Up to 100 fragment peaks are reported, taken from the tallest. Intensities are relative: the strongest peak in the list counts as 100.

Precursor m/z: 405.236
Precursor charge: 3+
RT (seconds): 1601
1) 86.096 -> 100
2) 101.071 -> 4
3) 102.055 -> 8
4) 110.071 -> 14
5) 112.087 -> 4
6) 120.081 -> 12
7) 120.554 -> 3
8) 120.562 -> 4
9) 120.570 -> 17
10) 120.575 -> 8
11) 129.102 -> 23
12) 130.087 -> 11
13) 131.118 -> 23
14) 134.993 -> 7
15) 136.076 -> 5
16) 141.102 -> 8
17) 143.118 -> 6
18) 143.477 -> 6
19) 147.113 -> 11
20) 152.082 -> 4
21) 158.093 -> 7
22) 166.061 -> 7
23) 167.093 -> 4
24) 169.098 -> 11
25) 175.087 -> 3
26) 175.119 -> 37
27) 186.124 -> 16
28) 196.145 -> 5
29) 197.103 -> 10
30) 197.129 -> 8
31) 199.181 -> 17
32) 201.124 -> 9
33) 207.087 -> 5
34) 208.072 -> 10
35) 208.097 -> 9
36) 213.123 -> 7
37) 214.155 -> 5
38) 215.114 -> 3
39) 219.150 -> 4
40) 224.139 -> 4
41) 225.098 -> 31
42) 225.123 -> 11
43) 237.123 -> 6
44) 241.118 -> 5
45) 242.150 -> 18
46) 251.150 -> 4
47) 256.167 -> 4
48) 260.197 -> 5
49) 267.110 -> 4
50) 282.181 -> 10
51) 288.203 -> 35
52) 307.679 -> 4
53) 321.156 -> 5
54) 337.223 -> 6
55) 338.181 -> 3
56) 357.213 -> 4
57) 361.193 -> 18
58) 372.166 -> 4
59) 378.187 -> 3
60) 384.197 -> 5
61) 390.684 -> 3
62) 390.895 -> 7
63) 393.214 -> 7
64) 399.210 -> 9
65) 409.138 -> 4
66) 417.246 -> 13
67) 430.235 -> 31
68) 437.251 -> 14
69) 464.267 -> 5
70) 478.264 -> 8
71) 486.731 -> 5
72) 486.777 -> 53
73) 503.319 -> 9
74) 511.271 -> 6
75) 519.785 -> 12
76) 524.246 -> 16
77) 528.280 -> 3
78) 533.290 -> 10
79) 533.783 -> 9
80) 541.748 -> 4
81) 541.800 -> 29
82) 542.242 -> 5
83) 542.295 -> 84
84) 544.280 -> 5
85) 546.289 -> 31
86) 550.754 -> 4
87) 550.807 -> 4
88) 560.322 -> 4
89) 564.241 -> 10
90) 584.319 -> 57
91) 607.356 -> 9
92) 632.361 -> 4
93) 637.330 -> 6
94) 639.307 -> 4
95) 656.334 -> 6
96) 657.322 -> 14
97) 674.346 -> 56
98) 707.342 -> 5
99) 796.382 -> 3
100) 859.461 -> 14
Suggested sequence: LQLK(+57.02)QEEIR (90%)
Modifications: carbamidomethylation on K4
Elemental formula: C52H92N16O17
Bond coverage: 8 of 8
Protein: Chromosome condensation protein dpy-27 (dpy-27, P48996)
Protein's organism: Caenorhabditis elegans
Fragment ions: y1 at 175.12; y2 at 288.20; y3 at 417.25; y4 at 546.29; y5 at 674.35; y6 at 859.46; y6²⁺ at 430.24; y7²⁺ at 486.78; y8²⁺ at 550.81; b2 at 242.15; y1-NH3 at 158.09; y4-H2O at 528.28; y5-H2O at 656.33; y5-NH3 at 657.32; y7-NH3²⁺ at 478.26; y8-H2O²⁺ at 541.80; y8-NH3²⁺ at 542.30; b2-H2O at 224.14; b2-NH3 at 225.12; b3-H2O at 337.22; a2 at 214.16; immonium L/I at 86.10; immonium Q at 101.07; immonium E at 102.06; immonium R-NH3 at 112.09

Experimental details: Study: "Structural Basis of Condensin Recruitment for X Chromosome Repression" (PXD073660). This one is from Caenorhabditis elegans. Conditions of this sample: treatment: BS3 cross-linking; dose: 0.5 mM BS3; extract: in-gel trypsin digest of cross-linked bands. Digest: trypsin. What were the spectra measured on? Orbitrap Ascend.